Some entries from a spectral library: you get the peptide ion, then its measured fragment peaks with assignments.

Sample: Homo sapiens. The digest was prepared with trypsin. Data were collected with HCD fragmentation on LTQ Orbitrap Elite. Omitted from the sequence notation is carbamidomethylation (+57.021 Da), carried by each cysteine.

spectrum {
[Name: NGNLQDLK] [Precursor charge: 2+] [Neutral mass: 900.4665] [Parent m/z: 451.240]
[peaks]
peak 102.0546 19
peak 110.0710 41
peak 120.0808 35
peak 127.0497 21
peak 129.1022 70 = y1-18
peak 130.0862 39 = y1-17
peak 136.0759 16
peak 144.0769 30 = a2
peak 147.1128 93 = y1
peak 155.0449 30 = b2-17
peak 171.1491 8
peak 172.0715 60 = b2
peak 175.0726 8
peak 175.1191 11
peak 186.1225 19
peak 193.0984 10
peak 201.1241 9
peak 224.0674 14
peak 234.1226 8
peak 244.0935 13 = internal QD
peak 252.0632 19
peak 253.0942 12
peak 260.1966 90 = y2
peak 269.0878 20 = b3-17
peak 283.6556 8
peak 285.1570 18 = internal GNL
peak 286.1145 19 = b3
peak 295.1419 22
peak 320.1251 12
peak 323.1372 10
peak 337.1524 15
peak 352.1651 8
peak 354.1421 7
peak 357.1795 27 = internal LQD
peak 365.1488 9
peak 375.2232 67 = y3
peak 382.1787 17
peak 399.2014 10 = b4
peak 404.2521 12
peak 434.2155 9
peak 467.2340 17
peak 468.2437 13
peak 469.7796 15
peak 471.2184 10 = internal NLQD
peak 485.2701 17 = y4-18
peak 486.2552 59 = y4-17
peak 495.2284 25
peak 503.2815 53 = y4
peak 513.2678 9
peak 528.2396 9
peak 538.2268 12
peak 541.3088 13
peak 559.3040 12
peak 594.2989 8
peak 616.3662 68 = y5
peak 626.3529 13
peak 670.3409 9
peak 696.3626 7
peak 713.3848 13 = y6-17
peak 730.4083 30 = y6
peak 757.3872 15
peak 780.3879 12
peak 787.4373 53 = y7
peak 797.4141 100
}
Chance of being right: 99%